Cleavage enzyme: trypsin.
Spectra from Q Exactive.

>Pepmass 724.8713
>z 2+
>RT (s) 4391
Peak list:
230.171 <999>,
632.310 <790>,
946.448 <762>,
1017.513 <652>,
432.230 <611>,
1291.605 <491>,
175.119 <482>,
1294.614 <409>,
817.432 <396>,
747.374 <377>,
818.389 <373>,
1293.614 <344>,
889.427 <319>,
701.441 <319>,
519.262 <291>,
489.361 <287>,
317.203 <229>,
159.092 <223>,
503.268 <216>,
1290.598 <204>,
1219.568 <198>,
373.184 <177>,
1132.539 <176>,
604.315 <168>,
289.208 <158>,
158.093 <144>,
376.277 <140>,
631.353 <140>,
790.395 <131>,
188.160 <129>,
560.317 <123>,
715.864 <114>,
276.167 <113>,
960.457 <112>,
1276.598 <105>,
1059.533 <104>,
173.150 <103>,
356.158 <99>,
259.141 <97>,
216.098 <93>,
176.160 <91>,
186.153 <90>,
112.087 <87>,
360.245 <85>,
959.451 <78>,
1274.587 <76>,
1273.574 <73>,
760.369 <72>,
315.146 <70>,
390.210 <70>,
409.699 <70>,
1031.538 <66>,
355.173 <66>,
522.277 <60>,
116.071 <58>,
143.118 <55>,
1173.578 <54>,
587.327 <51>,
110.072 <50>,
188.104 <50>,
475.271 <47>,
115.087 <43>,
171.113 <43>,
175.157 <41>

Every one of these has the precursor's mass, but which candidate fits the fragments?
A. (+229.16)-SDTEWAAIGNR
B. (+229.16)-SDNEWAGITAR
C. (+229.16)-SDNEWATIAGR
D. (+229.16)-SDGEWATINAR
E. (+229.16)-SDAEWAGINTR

E, namely (+229.16)-SDAEWAGINTR. b and y ions that find a matching peak: 5 for A, 5 for B, 5 for C, 5 for D and 17 for E.

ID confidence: 99%
Assignments: 175.119 = y1 | 276.167 = y2 | 390.210 = y3 | 560.317 = y5 | 631.353 = y6 | 817.432 = y7 | 1017.513 = y9 | 1132.539 = y10 | 317.203 = b1 | 432.230 = b2 | 503.268 = b3 | 632.310 = b4 | 818.389 = b5 | 889.427 = b6 | 946.448 = b7 | 1059.533 = b8 | 1173.578 = b9 | 158.093 = y1-NH3 | 259.141 = y2-NH3 | 373.184 = y3-NH3 | 289.208 = a1 | 475.271 = a3 | 604.315 = a4 | 790.395 = a5 | 1031.538 = a8 | 715.864 = precursor-H2O++ | 143.118 = internal GI-CO | 171.113 = internal GI | 188.104 = internal NT-CO | 216.098 = internal NT | 315.146 = internal WAG | 112.087 = imm R-NH3 | 159.092 = imm W | 230.171 = intact tag